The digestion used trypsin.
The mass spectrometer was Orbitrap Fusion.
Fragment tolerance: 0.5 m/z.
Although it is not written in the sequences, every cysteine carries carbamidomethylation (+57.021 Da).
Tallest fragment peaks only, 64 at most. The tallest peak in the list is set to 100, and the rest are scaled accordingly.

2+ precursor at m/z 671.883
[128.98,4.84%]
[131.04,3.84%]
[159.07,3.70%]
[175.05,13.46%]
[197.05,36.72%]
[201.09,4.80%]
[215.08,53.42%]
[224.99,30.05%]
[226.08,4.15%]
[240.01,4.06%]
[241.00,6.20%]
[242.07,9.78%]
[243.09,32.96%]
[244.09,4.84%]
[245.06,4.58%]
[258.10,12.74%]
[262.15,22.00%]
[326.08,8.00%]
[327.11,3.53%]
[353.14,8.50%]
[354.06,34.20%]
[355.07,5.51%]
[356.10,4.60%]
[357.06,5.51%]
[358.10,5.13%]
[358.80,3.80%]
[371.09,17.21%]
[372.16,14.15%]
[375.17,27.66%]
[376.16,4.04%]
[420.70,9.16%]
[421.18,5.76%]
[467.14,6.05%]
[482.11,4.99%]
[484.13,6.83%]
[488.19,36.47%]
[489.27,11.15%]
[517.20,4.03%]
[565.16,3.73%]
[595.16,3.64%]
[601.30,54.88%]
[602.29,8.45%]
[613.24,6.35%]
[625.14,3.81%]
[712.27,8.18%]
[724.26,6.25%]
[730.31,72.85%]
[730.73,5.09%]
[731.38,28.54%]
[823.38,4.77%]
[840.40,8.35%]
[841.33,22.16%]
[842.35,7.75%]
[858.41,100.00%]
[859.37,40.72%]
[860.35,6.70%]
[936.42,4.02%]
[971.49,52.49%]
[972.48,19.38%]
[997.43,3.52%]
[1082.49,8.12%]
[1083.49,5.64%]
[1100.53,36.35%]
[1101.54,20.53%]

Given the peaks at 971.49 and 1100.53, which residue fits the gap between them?
The peaks are 129.04 apart, matching glutamate (E) with residue mass 129.04.

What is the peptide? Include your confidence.
ELELQEIILSR, 99%

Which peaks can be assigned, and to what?
175.05: y(1), 215.08: a(2), 224.99: b(2)-H2O, 243.09: b(2), 262.15: y(2), 354.06: b(3)-H2O, 375.17: y(3), 376.16: y(3)+i, 420.70: y(7)-H2O²⁺, 467.14: b(4)-H2O, 488.19: y(4), 489.27: y(4)+i, 595.16: b(5)-H2O, 601.30: y(5), 602.29: y(5)+i, 613.24: b(5), 712.27: y(6)-H2O, 724.26: b(6)-H2O, 730.31: y(6), 840.40: y(7)-H2O, 841.33: y(7)-NH3, 842.35: y(7)-NH3+i, 858.41: y(7), 859.37: y(7)+i, 971.49: y(8), 972.48: y(8)+i, 1082.49: y(9)-H2O, 1100.53: y(9), 1101.54: y(9)+i